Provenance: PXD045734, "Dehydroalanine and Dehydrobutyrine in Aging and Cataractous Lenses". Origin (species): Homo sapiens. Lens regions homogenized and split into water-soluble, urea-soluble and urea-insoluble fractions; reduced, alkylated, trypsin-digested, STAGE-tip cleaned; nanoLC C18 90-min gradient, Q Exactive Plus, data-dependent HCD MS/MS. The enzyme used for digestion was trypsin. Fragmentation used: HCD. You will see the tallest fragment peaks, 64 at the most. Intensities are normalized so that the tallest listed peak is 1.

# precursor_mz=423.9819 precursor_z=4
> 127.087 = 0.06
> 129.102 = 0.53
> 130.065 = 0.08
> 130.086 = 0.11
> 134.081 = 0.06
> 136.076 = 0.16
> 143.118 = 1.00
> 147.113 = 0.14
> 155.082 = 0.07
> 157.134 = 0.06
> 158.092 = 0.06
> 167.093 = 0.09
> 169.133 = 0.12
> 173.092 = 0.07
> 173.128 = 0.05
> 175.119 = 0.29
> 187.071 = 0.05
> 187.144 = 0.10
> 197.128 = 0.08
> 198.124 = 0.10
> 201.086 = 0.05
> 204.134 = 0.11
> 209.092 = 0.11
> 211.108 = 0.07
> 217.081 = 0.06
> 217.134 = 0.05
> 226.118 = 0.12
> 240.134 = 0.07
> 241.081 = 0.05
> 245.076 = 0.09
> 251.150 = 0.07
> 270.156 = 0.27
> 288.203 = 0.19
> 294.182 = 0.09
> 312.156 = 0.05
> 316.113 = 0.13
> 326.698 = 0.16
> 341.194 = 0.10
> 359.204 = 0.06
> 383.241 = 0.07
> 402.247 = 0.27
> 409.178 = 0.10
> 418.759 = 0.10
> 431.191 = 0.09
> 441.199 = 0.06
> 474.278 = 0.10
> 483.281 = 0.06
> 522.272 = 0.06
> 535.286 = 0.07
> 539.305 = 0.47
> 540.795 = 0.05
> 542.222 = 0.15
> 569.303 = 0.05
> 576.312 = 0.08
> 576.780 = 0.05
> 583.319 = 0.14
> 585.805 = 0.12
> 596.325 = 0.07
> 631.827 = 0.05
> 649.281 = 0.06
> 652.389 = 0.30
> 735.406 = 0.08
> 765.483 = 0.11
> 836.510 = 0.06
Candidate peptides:
#1 [+57.0215]-LNKEADEALLHNLR, tentative, 55%
#2 LNKE[+57.0215]ADEALLHNLR, speculative, 10%
#3 LNK[+57.0215]EADEALLHNLR, speculative, 5%
#4 something else, speculative, 30%
The peaks do not settle the modification site.
Neutral mass: 1691.898 Da
Fragment assignments (top candidate): 143.118 = a1 | 539.305 = y4 | 652.389 = y5 | 175.119 = y1 | 402.247 = y3 | 270.156 = y4^2 | 288.203 = y2 | 326.698 = y5^2 | 316.113 = int(EAD) | 198.124 = b3-H2O^2 | 418.759 = y7^2 | 474.278 = y8-H2O^2 | 245.076 = int(DE) | 576.312 = y10^2 | 173.092 = int(EA-CO) | 383.241 = y6^2 | 251.150 = int(LH) | 483.281 = y8^2 | 836.510 = y7 | 158.092 = y1-NH3 | 217.081 = int(DE-CO) | 201.086 = int(EA) | 631.827 = y11-H2O^2 | 540.795 = y9^2 | 187.071 = int(AD)